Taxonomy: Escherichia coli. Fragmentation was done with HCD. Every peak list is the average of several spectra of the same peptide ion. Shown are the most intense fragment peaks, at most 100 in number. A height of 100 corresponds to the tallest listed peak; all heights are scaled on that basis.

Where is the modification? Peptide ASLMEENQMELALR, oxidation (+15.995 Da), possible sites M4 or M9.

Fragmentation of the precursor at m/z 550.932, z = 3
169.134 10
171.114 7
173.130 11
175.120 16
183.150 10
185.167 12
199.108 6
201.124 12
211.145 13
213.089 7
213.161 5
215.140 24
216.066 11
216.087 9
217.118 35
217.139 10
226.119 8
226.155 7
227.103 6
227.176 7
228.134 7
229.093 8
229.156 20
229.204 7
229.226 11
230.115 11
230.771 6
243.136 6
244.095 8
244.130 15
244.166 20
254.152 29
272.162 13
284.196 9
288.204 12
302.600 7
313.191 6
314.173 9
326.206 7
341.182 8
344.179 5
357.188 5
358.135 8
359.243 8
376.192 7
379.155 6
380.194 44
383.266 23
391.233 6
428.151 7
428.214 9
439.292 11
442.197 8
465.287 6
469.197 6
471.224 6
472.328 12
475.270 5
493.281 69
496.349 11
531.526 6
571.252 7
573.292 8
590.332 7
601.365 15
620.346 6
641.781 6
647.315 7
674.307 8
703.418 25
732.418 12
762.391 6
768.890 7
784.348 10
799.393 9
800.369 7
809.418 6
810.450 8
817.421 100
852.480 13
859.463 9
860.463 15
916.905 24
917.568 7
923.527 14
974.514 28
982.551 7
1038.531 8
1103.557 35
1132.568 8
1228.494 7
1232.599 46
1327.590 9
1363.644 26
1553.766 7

The modified residue is M4: ASLM[Oxidation]EENQMELALR. The observation of y8 at 974.514, y9 at 1103.557 and y10 at 1232.599 is consistent with M4 and inconsistent with M9.

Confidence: high, 99%
Annotation: 1232.60 -> y10, 1103.56 -> y9, 254.15 -> b3-H2O, 974.51 -> y8, 244.17 -> a3, 175.12 -> y1, 601.37 -> y5, 860.46 -> y7, 272.16 -> b3, 472.33 -> y4, 288.20 -> y2, 732.42 -> y6, 314.17 -> int ELA, 359.24 -> y3